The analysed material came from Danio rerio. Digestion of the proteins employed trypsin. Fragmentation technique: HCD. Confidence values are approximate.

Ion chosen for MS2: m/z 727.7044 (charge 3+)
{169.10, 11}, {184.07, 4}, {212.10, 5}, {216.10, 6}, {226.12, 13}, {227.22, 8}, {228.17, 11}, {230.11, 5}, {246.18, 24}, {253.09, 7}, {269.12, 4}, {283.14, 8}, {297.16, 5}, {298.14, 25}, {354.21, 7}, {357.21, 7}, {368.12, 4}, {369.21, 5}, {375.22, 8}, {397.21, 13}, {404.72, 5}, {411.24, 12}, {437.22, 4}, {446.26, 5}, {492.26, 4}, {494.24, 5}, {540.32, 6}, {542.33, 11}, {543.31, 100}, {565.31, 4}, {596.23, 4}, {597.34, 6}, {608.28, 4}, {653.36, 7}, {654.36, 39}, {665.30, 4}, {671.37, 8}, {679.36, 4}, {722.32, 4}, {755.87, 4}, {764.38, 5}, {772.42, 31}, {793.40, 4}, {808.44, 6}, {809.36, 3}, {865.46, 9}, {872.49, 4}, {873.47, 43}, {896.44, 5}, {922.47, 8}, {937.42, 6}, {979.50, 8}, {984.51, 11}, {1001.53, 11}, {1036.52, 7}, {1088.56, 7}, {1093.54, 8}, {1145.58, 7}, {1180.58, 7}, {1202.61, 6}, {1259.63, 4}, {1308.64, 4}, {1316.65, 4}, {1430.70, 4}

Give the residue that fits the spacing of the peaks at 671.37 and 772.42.
The interval measures 101.05 and matches threonine (T), residue mass 101.05.

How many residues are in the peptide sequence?
Its length is 25 residues.

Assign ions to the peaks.
246.18 y2 +VK; 375.22 y3 +Q(+0.98); 446.26 y4 +A; 543.31 y5 +P; 671.37 y6 +Q; 772.42 y7 +T; 873.47 y8 +T; 1001.53 y9 +Q; 1088.56 y10 +S; 1145.58 y11 +G; 1202.61 y12 +G; 1259.63 y13 +G; 1316.65 y14 +G; 1430.70 y16 +GG; 764.38 y17^2 +P; 540.32 b6; 597.34 b7 +G; 654.36 b8 +G; 808.44 b10 +PG; 404.72 b10^2; 865.46 b11 +G; 922.47 b12 +G; 979.50 b13 +G; 1036.52 b14 +G; 1093.54 b15 +G; 1180.58 b16 +S; 1308.64 b17 +Q; 755.87 b19^2 +TT; 228.17 y2-H2O; 357.21 y3-H2O; 984.51 y9-NH3; 492.26 y9-H2O^2; 896.44 y21-H2O^2; 226.12 b3-H2O; 354.21 b4-H2O; 169.10 internal-PA; 212.10 internal-GGP; 216.10 internal-SQ; 230.11 internal-QT; 269.12 internal-GGPG; 283.14 internal-PAGG; 297.16 internal-QPA; 298.14 internal-PAQ(+0.98); 397.21 internal-PAQ(+0.98)V; 437.22 internal-PAGGPG

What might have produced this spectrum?
GSVKPAGGPGGGGGGSQTTQPAQ(+0.98)VK (confidence 0.99)